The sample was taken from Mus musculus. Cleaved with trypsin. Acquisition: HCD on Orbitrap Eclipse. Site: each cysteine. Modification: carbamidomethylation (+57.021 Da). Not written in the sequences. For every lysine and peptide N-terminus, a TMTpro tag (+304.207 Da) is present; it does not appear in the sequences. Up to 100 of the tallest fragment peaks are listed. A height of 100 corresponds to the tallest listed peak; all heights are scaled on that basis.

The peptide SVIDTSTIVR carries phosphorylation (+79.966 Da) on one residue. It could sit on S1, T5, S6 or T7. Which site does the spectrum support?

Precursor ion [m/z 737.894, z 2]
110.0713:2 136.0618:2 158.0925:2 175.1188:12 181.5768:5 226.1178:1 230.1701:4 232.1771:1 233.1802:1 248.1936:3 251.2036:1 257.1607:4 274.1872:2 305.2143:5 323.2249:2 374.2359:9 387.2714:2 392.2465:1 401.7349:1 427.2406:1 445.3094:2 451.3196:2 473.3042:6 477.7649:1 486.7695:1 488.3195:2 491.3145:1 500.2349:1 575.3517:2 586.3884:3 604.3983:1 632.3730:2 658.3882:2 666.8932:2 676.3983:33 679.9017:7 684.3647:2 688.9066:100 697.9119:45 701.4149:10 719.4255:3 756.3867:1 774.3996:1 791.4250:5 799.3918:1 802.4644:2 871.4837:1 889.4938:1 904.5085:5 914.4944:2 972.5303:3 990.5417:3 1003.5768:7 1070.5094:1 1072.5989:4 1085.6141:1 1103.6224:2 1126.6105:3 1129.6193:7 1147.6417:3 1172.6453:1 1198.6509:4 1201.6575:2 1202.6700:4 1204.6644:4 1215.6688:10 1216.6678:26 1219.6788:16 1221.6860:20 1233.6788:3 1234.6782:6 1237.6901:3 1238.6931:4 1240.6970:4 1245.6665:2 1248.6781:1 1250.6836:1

When tested against y6 at 676.3983, y8 at 904.5085 and y9 at 1003.5768, the placement at S1 holds and the placement at T5 does not. When tested against y6 at 676.3983, y8 at 904.5085 and y9 at 1003.5768, the placement at S1 holds and the placement at S6 does not. On the basis of y6 at 676.3983, y8 at 904.5085 and y9 at 1003.5768, the site that fits is S1, not T7. It sits on S1: S[Phospho]VIDTSTIVR.

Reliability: very high
Identified fragments:
m/z 158.0925: y1-NH3
m/z 175.1188: y1
m/z 257.1607: y2-NH3
m/z 274.1872: y2
m/z 305.2143: tag ion
m/z 387.2714: y3
m/z 473.3042: b2-H3PO4
m/z 488.3195: y4
m/z 575.3517: y5
m/z 586.3884: b3-H3PO4
m/z 658.3882: y6-H2O
m/z 676.3983: y6
m/z 684.3647: b3
m/z 688.9066: precursor-H3PO4^2+
m/z 701.4149: b4-H3PO4
m/z 774.3996: y7-NH3
m/z 791.4250: y7
m/z 799.3918: b4
m/z 802.4644: b5-H3PO4
m/z 889.4938: b6-H3PO4
m/z 904.5085: y8
m/z 990.5417: b7-H3PO4
m/z 1003.5768: y9
m/z 1070.5094: b7-H2O
m/z 1103.6224: b8-H3PO4